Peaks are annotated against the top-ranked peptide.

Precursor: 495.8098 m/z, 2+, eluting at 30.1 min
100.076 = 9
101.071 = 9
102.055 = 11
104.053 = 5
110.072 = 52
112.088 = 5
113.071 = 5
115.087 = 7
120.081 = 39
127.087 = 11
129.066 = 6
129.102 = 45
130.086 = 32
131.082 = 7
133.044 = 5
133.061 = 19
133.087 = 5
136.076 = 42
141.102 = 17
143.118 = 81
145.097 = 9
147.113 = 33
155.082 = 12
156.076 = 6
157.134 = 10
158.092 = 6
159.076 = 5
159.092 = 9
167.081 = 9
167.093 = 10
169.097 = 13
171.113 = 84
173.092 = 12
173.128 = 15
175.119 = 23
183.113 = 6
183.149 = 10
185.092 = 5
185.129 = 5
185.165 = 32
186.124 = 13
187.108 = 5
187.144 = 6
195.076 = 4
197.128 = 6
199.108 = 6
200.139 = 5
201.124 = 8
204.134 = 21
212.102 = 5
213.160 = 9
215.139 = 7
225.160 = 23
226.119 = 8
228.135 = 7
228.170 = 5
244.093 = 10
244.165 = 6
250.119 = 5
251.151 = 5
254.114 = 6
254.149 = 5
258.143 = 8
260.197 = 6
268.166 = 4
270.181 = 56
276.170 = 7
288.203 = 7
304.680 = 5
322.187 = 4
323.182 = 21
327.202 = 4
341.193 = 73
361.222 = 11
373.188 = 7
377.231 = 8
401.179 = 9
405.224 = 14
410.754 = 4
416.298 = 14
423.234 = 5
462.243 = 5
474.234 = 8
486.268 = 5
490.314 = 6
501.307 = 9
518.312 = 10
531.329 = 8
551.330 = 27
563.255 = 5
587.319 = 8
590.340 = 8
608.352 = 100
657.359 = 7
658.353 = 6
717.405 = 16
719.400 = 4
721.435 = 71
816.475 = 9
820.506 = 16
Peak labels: 110.072 is Imm-H | 127.087 is GP-CO internal | 129.102 is y1-H2O | 130.086 is y1-NH3 | 143.118 is a2 | 147.113 is y1 | 155.082 is GP internal | 171.113 is b2 | 185.165 is LV-CO internal | 213.160 is LV internal | 268.166 is LGP internal | 270.181 is b3 | 276.170 is y4^2 | 304.680 is y5^2 | 323.182 is y2-H2O | 341.193 is y2 | 361.222 is y6^2 | 405.224 is PIH[Carbamidomethyl] internal | 410.754 is y7^2 | 462.243 is GPIH[Carbamidomethyl] internal | 551.330 is y4 | 608.352 is y5 | 721.435 is y6 | 820.506 is y7
Top candidate: GLVLGPIH[Carbamidomethyl]K
ID confidence: moderate

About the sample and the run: Species in the dataset: Homo sapiens and Mus musculus. Recorded for this sample: strain: 4T1 (breast cancer cell line); material: exosomes from cell culture supernatant; extract: sequential ultracentrifugation, tryptic digest. Digestion: trypsin. Fragmentation used: HCD.